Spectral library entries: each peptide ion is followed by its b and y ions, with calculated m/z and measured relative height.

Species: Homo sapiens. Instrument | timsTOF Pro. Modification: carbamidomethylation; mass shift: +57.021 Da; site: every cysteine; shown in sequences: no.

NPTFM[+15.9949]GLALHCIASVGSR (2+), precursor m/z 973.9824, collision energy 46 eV
    319.172=78% <y3>
    418.241=27% <y4>
    460.219=46% <b4>
    505.273=50% <y5>
    576.310=86% <y6>
    607.254=32% <b5>
    664.276=61% <b6>
    689.394=54% <y7>
    777.360=69% <b7>
    848.397=100% <b8>
    849.425=70% <y8>
    961.481=77% <b9>
    986.484=61% <y9>
    1098.540=65% <b10>
    1099.568=32% <y10>
    1170.605=80% <y11>
    1283.689=14% <y12>
    1340.710=88% <y13>
    1442.692=46% <b13>

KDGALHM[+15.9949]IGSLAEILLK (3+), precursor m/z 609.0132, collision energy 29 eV
    260.197=62% <y2>
    311.669=100% <b6²⁺>
    372.188=16% <b4>
    373.281=39% <y3>
    385.187=70% <b7²⁺>
    441.729=41% <b8²⁺>
    470.239=65% <b9²⁺>
    485.272=69% <b5>
    486.365=51% <y4>
    513.755=48% <b10²⁺>
    570.298=55% <b11²⁺>
    605.816=71% <b12²⁺>
    615.408=15% <y5>
    622.331=94% <b6>
    670.337=63% <b13²⁺>
    670.884=30% <y12²⁺>
    686.445=47% <y6>
    726.879=50% <b14²⁺>
    727.426=19% <y13²⁺>
    769.366=42% <b7>
    783.421=36% <b15²⁺>
    791.455=63% <y15²⁺>
    799.529=17% <y7>
    839.963=31% <b16²⁺>
    848.969=61% <y16²⁺>
    882.450=7% <b8>
    886.561=37% <y8>
    943.582=44% <y9>
    1056.666=23% <y10>
    1203.702=35% <y11>
    1210.625=28% <b12>
    1339.667=31% <b13>
    1565.836=26% <b15>

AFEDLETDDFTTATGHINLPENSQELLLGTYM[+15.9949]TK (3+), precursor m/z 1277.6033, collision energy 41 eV
    348.155=61% <b3>
    395.196=33% <y3>
    463.182=74% <b4>
    576.266=60% <b5>
    705.309=37% <b6>
    716.328=89% <y6>
    806.357=34% <b7>
    921.384=61% <b8>
    926.972=100% <y16²⁺>
    1036.411=37% <b9>
    1046.479=34% <b19²⁺>
    1184.623=64% <y10>
    1223.618=44% <y22²⁺>
    1324.093=90% <b24²⁺>
    1628.272=61% <y29²⁺>

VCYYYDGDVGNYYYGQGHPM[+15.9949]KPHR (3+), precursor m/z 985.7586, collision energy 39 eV
    260.106=77% <b2>
    409.231=89% <y3>
    423.170=89% <b3>
    537.326=18% <y4>
    586.233=68% <b4>
    662.322=57% <y11²⁺>
    749.296=66% <b5>
    864.323=29% <b6>
    882.407=9% <y14²⁺>
    910.918=39% <y15²⁺>
    918.473=18% <y7>
    960.452=54% <y16²⁺>
    975.494=49% <y8>
    1017.966=39% <y17²⁺>
    1036.372=29% <b8>
    1046.476=49% <y18²⁺>
    1087.931=33% <b18²⁺>
    1103.553=41% <y9>
    1103.990=75% <y19²⁺>
    1135.440=43% <b9>
    1136.458=8% <b19²⁺>
    1185.521=84% <y20²⁺>
    1267.053=100% <y21²⁺>
    1348.585=66% <y22²⁺>
    1486.701=19% <y12>

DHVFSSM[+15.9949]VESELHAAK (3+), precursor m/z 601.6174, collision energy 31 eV
    253.093=39% <b2>
    289.187=44% <y3>
    352.162=100% <b3>
    426.246=60% <y4>
    442.727=53% <y8²⁺>
    492.261=49% <y9²⁺>
    499.230=38% <b4>
    539.330=16% <y5>
    565.779=34% <y10²⁺>
    568.240=33% <b10²⁺>
    586.262=54% <b5>
    609.295=38% <y11²⁺>
    668.373=35% <y6>
    673.294=64% <b6>
    726.345=40% <y13²⁺>
    755.405=82% <y7>
    820.329=32% <b7>
    828.870=8% <b15²⁺>
    884.447=38% <y8>
    919.398=18% <b8>
    983.516=26% <y9>
    1264.515=6% <b11>
    1377.599=25% <b12>

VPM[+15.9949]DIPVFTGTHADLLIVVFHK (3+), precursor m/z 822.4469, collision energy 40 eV
    284.172=76% <y2>
    344.164=91% <b3>
    431.240=71% <y3>
    459.191=59% <b4>
    530.309=12% <y4>
    572.275=90% <b5>
    629.377=11% <y5>
    646.380=50% <y11²⁺>
    669.328=29% <b6>
    725.414=70% <y13²⁺>
    742.461=44% <y6>
    749.356=78% <b14²⁺>
    768.396=57% <b7>
    805.898=68% <b15²⁺>
    849.472=75% <y15²⁺>
    862.440=78% <b16²⁺>
    899.007=100% <y16²⁺>
    915.464=37% <b8>
    918.982=87% <b17²⁺>
    947.533=95% <y17²⁺>
    968.516=45% <b18²⁺>
    1004.075=40% <y18²⁺>
    1061.588=41% <y19²⁺>
    1083.656=49% <y9>
    1174.581=54% <b11>
    1183.632=59% <y21²⁺>

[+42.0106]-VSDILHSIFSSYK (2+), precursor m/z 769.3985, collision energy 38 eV
    229.118=81% <b2>
    310.176=41% <y2>
    344.145=100% <b3>
    397.208=49% <y3>
    457.229=83% <b4>
    484.240=57% <y4>
    570.313=41% <b5>
    631.309=38% <y5>
    707.372=66% <b6>
    744.393=50% <y6>
    794.404=7% <b7>
    831.425=49% <y7>
    907.488=7% <b8>
    968.484=41% <y8>
    1054.557=24% <b9>
    1081.568=48% <y9>
    1194.652=24% <y10>
    1309.679=39% <y11>

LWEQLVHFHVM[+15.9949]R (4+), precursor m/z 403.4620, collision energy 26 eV
    300.171=21% <b2>
    421.223=50% <y3>
    421.708=66% <y6²⁺>
    429.213=62% <b3>
    471.242=51% <y7²⁺>
    527.784=65% <y8²⁺>
    558.282=46% <y4>
    656.335=100% <y10²⁺>
    670.356=55% <b5>
    705.350=72% <y5>
    749.375=33% <y11²⁺>
    842.409=45% <y6>
    941.477=9% <y7>

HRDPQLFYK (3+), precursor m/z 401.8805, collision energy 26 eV
    294.167=77% <b2>
    310.176=64% <y2>
    317.656=6% <b5²⁺>
    374.198=54% <b6²⁺>
    409.194=100% <b3>
    457.245=23% <y3>
    506.247=34% <b4>
    570.329=21% <y4>
    634.306=52% <b5>
    698.387=40% <y5>
    747.390=32% <b6>
    795.440=36% <y6>
    894.458=23% <b7>

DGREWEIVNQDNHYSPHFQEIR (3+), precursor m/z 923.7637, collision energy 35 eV
    545.304=54% <y4>
    657.323=72% <y10²⁺>
    773.321=100% <b6>
    878.887=77% <b14²⁺>
    886.405=41% <b7>
    922.403=47% <b15²⁺>
    1013.516=36% <y8>
    1241.544=28% <b20²⁺>
    1456.645=27% <b12>

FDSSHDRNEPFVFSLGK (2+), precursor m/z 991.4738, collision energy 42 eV
    317.218=88% <y3>
    404.250=64% <y4>
    551.319=100% <y5>
    574.226=14% <b5>
    650.387=35% <y6>
    689.253=83% <b6>
    797.456=39% <y7>
    845.354=52% <b7>
    894.508=57% <y8>
    1023.551=14% <y9>
    1088.439=30% <b9>
    1137.594=29% <y10>

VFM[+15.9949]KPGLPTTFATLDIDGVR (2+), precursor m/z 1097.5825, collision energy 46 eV
    331.209=55% <y3>
    394.180=100% <b3>
    522.274=96% <b4>
    559.320=35% <y5>
    787.431=32% <y7>
    789.433=65% <b7>
    959.516=55% <y9>
    1405.732=39% <y13>

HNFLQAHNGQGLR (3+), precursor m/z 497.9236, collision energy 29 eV
    252.109=43% <b2>
    345.224=45% <y3>
    391.207=42% <y7²⁺>
    399.178=33% <b3>
    424.712=43% <b7²⁺>
    426.725=27% <y8²⁺>
    473.283=22% <y4>
    481.733=23% <b8²⁺>
    490.755=33% <y9²⁺>
    510.244=38% <b9²⁺>
    512.262=38% <b4>
    530.305=91% <y5>
    547.297=29% <y10²⁺>
    574.273=21% <b10²⁺>
    602.784=24% <b11²⁺>
    620.831=35% <y11²⁺>
    640.320=38% <b5>
    644.347=89% <y6>
    677.852=23% <y12²⁺>
    711.357=32% <b6>
    781.406=100% <y7>
    848.416=28% <b7>
    852.443=46% <y8>
    980.502=47% <y9>
    1093.586=29% <y10>

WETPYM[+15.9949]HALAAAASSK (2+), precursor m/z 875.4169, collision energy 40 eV
    234.145=100% <y2>
    321.177=53% <y3>
    392.214=62% <y4>
    417.177=34% <b3>
    463.251=32% <y5>
    534.288=31% <y6>
    605.325=24% <y7>
    677.293=30% <b5>
    718.409=30% <y8>
    789.446=34% <y9>
    926.505=23% <y10>
    1145.508=24% <b9>
    1236.604=13% <y12>